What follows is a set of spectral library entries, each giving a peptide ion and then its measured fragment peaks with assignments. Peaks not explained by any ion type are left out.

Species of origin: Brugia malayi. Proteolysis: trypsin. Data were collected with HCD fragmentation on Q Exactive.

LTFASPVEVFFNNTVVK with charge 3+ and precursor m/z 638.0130
102.055 11 imm E
120.081 89 imm F
129.102 9 y1-H2O+
130.086 8 y1-NH3+
147.113 13 y1+
173.128 8 y3++
183.112 6 internal TV-H2O
187.144 14 a2+
197.128 14 b2-H2O+
201.123 13 internal TV
215.139 10 b2+
229.093 4 internal NN
229.118 6 internal VE
229.154 100 y2-NH3+
234.123 7 internal FN-CO
246.181 6 y2+
249.123 4 internal TF
262.118 5 internal FN
267.148 6 internal FF-CO
295.142 4 internal FF
300.191 7 internal TVV
326.170 12 internal PVE
344.196 5 b3-H2O+
425.238 5 internal PVEV
502.264 6 b5-H2O+
674.382 10 y6+
821.450 16 y7+
845.435 7 b8+
968.520 14 y8+
Confidence: 99%

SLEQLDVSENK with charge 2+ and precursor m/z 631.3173
101.071 7 imm Q
102.055 15 imm E
129.102 31 y1-H2O+
130.086 12 y1-NH3+
147.112 13 y1+
169.097 6 internal VS-H2O
173.128 100 a2+
183.112 7 b2-H2O+
187.107 9 internal VS
201.123 31 b2+
215.138 16 internal LE-CO
217.081 6 internal SE
225.123 6 internal LE-H2O
229.117 5 internal LD
230.113 5 internal EQ-CO
240.097 17 internal EQ-H2O
243.133 5 internal LE
244.092 4 internal EN
244.128 8 y2-NH3+
258.108 7 internal EQ
261.155 15 y2+
330.164 5 b3+
357.176 4 internal QLD
372.186 7 y3-H2O+
477.229 24 y4+
576.296 10 y5+
691.322 20 y6+
804.407 19 y7+
915.437 5 y8-NH3+
932.467 12 y8+
1061.508 15 y9+
Confidence: 99%